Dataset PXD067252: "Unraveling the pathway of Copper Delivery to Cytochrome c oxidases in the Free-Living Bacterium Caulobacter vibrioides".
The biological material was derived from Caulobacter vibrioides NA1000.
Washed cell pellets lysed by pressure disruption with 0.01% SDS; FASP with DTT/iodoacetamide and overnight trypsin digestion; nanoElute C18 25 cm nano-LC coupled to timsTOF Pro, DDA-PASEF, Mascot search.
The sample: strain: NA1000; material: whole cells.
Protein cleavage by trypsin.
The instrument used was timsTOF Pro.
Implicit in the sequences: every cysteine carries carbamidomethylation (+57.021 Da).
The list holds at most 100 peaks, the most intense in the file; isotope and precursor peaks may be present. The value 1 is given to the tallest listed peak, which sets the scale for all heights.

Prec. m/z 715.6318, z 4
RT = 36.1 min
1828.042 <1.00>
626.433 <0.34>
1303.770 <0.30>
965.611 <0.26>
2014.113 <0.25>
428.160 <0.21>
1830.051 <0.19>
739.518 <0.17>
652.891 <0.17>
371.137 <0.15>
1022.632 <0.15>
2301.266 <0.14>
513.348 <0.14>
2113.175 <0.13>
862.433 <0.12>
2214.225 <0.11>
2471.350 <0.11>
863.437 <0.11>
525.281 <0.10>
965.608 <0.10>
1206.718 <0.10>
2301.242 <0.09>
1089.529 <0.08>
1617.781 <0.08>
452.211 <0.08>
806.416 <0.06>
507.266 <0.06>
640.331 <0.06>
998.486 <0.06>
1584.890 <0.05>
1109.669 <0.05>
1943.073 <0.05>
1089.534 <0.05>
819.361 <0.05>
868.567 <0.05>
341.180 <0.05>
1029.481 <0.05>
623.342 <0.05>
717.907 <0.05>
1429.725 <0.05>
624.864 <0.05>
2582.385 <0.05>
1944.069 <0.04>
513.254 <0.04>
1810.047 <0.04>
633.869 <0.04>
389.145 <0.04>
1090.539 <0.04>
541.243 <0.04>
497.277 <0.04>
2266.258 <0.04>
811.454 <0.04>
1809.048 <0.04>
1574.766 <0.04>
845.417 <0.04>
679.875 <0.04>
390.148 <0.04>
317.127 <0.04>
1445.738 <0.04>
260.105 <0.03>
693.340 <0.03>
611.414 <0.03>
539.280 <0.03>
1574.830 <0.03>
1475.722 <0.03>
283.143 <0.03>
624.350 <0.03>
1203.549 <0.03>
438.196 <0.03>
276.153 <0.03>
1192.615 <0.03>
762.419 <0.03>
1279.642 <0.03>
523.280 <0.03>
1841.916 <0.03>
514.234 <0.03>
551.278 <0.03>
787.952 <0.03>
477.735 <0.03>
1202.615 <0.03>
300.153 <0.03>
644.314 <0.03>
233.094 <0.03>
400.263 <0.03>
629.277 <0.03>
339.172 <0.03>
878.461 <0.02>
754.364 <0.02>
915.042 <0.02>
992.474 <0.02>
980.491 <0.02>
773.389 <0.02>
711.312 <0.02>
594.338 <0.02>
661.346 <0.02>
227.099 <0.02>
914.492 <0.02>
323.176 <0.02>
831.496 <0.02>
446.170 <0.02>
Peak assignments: 400.263 [y3], 513.348 [y4], 626.433 [y5], 739.518 [y6], 868.567 [y7], 965.611 [y8], 1022.632 [y9], 1109.669 [y10], 1206.718 [y11], 1303.770 [y12], 787.952 [y15 2+], 1828.042 [y17], 1943.073 [y18], 2014.113 [y19], 2113.175 [y20], 2214.225 [y21], 2301.266 [y22], 2471.350 [y24], 389.145 [b3], 446.170 [b4], 2582.385 [y25-NH3], 371.137 [b3-H2O], 428.160 [b4-H2O], 541.243 [b5-H2O], 233.094 [a2], 260.105 [int. MQ], 317.127 [int. MQG], 525.281 [int. PRPSS], 1944.069 [y18 M+1]
Best match: EMQGLSTVADPRPSSPPSGPEILIRPK
Estimated confidence: 99%
Modifications: none; Precursor error: +0.7 ppm; Intensity explained: 57%; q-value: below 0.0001; From protein: Cation/multidrug efflux pump AcrB (acrB, A0A0H3CCS3); Species: Caulobacter vibrioides; Stretches of unproven order: E1-Q3, P11-R12, P13-S15, R25-K27